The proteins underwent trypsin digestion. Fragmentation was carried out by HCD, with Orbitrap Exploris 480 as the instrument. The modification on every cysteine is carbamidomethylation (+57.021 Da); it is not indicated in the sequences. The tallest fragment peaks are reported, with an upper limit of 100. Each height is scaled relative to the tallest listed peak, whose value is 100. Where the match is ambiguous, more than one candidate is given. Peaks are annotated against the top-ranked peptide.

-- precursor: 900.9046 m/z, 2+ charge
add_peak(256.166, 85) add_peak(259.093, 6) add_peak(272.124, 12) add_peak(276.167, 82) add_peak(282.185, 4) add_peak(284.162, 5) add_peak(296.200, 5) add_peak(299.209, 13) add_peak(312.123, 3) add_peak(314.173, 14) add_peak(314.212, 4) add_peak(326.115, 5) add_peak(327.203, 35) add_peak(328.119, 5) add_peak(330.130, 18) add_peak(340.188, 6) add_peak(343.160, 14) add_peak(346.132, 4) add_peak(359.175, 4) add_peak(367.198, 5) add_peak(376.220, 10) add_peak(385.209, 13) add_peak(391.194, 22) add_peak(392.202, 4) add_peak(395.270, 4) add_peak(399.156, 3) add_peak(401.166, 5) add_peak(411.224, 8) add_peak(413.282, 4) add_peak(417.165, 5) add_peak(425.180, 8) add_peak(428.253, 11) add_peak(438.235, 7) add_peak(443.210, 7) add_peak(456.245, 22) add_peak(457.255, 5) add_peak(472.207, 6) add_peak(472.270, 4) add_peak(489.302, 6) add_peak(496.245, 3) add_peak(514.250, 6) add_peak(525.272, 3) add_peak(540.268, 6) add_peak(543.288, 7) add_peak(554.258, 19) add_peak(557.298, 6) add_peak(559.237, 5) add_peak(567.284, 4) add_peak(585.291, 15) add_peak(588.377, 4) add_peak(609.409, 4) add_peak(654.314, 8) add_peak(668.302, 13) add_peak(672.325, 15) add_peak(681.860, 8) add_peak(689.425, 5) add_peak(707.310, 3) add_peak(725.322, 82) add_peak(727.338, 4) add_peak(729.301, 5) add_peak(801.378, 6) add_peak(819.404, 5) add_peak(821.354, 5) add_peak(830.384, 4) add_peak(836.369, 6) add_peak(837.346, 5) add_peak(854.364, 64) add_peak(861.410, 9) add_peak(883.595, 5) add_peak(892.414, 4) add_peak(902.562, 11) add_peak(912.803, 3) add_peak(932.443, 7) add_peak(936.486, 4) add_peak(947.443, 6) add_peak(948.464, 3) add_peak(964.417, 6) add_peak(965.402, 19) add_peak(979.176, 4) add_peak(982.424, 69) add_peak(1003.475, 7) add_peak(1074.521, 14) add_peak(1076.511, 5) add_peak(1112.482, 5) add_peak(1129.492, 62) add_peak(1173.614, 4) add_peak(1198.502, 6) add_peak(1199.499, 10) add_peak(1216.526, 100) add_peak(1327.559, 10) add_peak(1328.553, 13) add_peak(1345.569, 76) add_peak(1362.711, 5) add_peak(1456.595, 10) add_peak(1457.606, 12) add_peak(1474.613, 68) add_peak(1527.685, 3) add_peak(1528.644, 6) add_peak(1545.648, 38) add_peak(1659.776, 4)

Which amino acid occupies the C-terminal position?
Arginine, written R.

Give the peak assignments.
256.166 → b(3)
259.093 → int EE
276.167 → y(2)
299.209 → a(4)
314.173 → int LAE
327.203 → b(4)
330.130 → int AEE
385.209 → int ALAE
391.194 → y(3)
417.165 → int AEES
428.253 → a(5)
438.235 → b(5)-H2O
456.245 → b(5)
554.258 → y(4)
557.298 → a(6)
567.284 → b(6)-H2O
585.291 → b(6)
654.314 → b(7)-H2O
668.302 → y(5)
672.325 → b(7)
707.310 → y(6)-H2O
725.322 → y(6)
729.301 → y(12)-NH3²⁺
801.378 → b(8)-H2O
821.354 → y(14)-NH3²⁺
837.346 → y(7)-NH3
854.364 → y(7)
947.443 → b(9)
964.417 → y(8)-H2O
965.402 → y(8)-NH3
982.424 → y(8)
1129.492 → y(9)
1199.499 → y(10)-NH3
1216.526 → y(10)
1327.559 → y(11)-H2O
1328.553 → y(11)-NH3
1345.569 → y(11)
1456.595 → y(12)-H2O
1457.606 → y(12)-H2O M+1
1474.613 → y(12)
1545.648 → y(13)

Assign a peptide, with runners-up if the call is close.
AALAEESFQEGNYDTR
Conf.: very strong, 99%

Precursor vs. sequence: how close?
Since the calculated m/z is 900.9054, the error works out to -0.9 ppm.

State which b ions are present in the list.
b3, b4, b5, b6, b7 and b9.

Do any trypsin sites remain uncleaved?
No.

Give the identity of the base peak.
The signal at m/z 1216.526 is annotated y(10): the last 10 residues (SFQEGNYDTR), charge 1+.